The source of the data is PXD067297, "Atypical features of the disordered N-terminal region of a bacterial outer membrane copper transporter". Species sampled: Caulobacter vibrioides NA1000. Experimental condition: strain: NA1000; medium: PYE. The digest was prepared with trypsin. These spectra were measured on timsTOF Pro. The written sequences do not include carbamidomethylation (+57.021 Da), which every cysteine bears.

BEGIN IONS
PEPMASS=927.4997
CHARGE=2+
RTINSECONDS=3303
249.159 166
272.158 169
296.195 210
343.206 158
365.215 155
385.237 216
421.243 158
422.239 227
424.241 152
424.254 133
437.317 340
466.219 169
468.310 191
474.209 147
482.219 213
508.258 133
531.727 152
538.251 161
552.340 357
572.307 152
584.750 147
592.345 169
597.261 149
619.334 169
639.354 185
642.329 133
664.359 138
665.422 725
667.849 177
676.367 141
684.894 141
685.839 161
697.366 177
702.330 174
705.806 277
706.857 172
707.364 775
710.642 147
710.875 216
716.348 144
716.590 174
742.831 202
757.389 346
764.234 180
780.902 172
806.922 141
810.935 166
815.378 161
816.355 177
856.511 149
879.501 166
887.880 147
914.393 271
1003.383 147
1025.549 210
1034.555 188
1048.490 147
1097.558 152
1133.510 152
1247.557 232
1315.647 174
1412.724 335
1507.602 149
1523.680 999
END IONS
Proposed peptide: GLAVTPAFALVDGNYAFK
Match probability: 55%
Ions assigned: 365.215: y3, 424.254: b5-H2O, 592.345: b7-H2O, 642.329: y5, 706.857: y13++, 757.389: y14++, 806.922: y15++, 1097.558: y10, 1315.647: y12, 1412.724: y13